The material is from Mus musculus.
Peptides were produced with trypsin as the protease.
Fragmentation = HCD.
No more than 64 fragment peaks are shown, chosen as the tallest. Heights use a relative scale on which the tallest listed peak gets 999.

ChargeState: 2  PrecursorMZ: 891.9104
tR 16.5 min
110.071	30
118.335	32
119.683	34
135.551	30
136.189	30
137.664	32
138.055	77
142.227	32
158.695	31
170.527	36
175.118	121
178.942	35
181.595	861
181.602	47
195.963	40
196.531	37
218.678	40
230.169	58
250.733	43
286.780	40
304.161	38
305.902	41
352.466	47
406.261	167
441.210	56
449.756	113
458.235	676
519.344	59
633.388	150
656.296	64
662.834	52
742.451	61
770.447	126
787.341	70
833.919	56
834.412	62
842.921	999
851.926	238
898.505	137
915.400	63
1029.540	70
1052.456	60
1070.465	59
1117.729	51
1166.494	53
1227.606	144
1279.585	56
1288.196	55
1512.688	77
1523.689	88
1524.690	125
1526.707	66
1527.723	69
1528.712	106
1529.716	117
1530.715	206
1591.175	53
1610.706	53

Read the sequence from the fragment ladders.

The precursor ion at m/z 891.9104 carries charge 2+, so its neutral mass is 1781.806 Da.

Beginning at water plus a proton (19.018), read the y ions from the C-terminus:
y1 175.118: +156.100 = R
y2 304.161: +129.043 = E
y4 458.235: +154.074 = a gap, perhaps G + P
From the final y ion to the full peptide (MH+): 1324.58 = an unassigned stretch

b series (read from the N-terminus; start 1.007, a proton):
b1 406.261: +405.254 = T with the terminal +304.21
b2 519.344: +113.083 = L/I
b3 633.388: +114.044 = N
b4 770.447: +137.059 = H
b5 898.505: +128.058 = Q
b6 1029.540: +131.035 = M

Joining the ladders at b 1029.540 and y 458.235: 296.05 = an unassigned stretch

Putting the steps together: [TMTpro]-TLNHQM[296.05 Da][154.074 Da]ER. This is not a full sequence. Each L may be isoleucine.

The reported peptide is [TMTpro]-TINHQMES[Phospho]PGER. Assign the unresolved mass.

296.05: ES[Phospho], 296.041 by calculation
154.074: PG, 154.074 by calculation
Peptide mass: 1781.809 Da (calculated).

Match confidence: 0.99
Peak identities:
- y(1)+, 175.118
- y(2)+, 304.161
- y(4)+, 458.235
- b(1)+, 406.261
- b(2)+, 519.344
- b(3)+, 633.388
- b(4)+, 770.447
- b(5)+, 898.505
- b(6)+, 1029.540
- y(4)-NH3+, 441.210
- y(6)-H3PO4+, 656.296
- y(7)-H3PO4+, 787.341
- y(8)-H3PO4+, 915.400
- y(9)-H3PO4+, 1052.456
- y(10)-H3PO4+, 1166.494
- y(11)-H3PO4+, 1279.585
- b(8)-H3PO4+, 1227.606
- b(9)-H3PO4++, 662.834
- a(4)+, 742.451
- precursor-H3PO4++, 842.921
- Imm-H, 110.071